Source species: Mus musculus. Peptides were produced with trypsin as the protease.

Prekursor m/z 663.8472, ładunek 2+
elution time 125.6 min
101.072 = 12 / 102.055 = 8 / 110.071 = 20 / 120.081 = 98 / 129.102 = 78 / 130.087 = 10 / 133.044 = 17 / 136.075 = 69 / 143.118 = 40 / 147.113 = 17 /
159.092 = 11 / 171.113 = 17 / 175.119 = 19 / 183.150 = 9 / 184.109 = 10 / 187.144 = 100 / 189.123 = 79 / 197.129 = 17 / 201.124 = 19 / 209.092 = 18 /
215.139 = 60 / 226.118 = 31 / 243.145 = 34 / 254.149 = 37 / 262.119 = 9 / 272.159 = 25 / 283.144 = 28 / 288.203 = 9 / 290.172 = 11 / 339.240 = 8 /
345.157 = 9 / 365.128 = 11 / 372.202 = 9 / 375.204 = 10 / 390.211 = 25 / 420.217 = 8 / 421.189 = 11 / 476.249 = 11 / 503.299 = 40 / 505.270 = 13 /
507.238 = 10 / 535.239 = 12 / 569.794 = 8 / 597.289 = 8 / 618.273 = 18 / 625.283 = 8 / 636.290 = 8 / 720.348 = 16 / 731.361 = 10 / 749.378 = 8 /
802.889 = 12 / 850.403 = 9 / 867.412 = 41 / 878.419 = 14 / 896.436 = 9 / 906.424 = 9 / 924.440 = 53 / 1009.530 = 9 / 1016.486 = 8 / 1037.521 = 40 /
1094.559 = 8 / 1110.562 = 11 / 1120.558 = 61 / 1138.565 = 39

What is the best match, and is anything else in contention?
{"NKFLC[Carbamidomethyl]GFGLTIG": "99%"}

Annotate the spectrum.
120.081 -> F immonium, 133.044 -> C(cam) immonium, 171.113 -> y2-H2O, 187.144 -> internal LT-CO, 189.123 -> y2, 197.129 -> internal LT-H2O, 215.139 -> internal LT, 226.118 -> b2-NH3, 243.145 -> b2, 262.119 -> internal GFG, 272.159 -> y3-H2O, 290.172 -> y3, 365.128 -> internal C[Carbamidomethyl]GF, 372.202 -> b3-H2O, 375.204 -> internal GFGL, 390.211 -> b3, 421.189 -> internal FLC[Carbamidomethyl], 503.299 -> b4, 569.794 -> b10^2+, 720.348 -> b6, 850.403 -> b7-NH3, 867.412 -> b7, 906.424 -> b8-H2O, 924.440 -> b8, 1009.530 -> a9, 1037.521 -> b9, 1120.558 -> b10-H2O, 1138.565 -> b10